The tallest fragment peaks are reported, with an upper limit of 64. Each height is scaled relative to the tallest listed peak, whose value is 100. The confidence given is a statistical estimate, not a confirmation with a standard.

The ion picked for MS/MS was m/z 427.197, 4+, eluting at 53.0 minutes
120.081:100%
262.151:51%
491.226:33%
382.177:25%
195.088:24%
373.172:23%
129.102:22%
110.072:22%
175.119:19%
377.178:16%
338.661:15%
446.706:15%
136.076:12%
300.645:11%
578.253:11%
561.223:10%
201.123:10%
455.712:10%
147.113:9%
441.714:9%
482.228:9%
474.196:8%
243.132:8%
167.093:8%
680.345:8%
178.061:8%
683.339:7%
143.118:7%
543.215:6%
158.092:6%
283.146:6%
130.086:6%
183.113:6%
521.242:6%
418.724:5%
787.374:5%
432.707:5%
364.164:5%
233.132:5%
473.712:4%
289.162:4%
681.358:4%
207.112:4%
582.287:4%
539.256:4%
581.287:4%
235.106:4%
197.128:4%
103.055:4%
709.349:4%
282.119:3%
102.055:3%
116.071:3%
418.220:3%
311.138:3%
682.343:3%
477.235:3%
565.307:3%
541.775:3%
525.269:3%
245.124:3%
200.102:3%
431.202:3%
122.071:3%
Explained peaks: {"y1": 175.119, "y2": 262.151, "y3": 377.178, "y4": 491.226, "y5": 578.253, "b2": 195.088, "b3": 282.119, "b6": 539.256, "b7^2+": 338.661, "b8^2+": 382.177, "b9^2+": 455.712, "y1-NH3": 158.092, "y2-NH3": 245.124, "y4-NH3": 474.196, "y5-NH3": 561.223, "b6-H2O": 521.242, "b8-H2O^2+": 373.172, "b9-H2O^2+": 446.706, "b10-H2O^2+": 482.228, "a2": 167.093, "int. SF-CO": 207.112, "int. SF": 235.106, "imm. H": 110.072, "imm. F": 120.081}
Rank 1: GHSASVHSFAFSNDSR, confident, 99%
Monoisotopic mass: 1704.7604 Da | Matched intensity: 65% | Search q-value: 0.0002 | Source protein: Transducin beta-like protein 2 (Tbl2, Q9R099) | Residues: 273-288 | Taxon: Mus musculus | Order taken from the database: G1-H2, A4-V6, A10-F11

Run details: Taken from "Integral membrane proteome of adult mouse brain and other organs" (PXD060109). The biological material was derived from Mus musculus. Recorded for this sample: genotype: wild type; material: intestine; extract: integral membrane fraction (carbonate-extracted); time: adult. The peptides come from proteins digested with trypsin.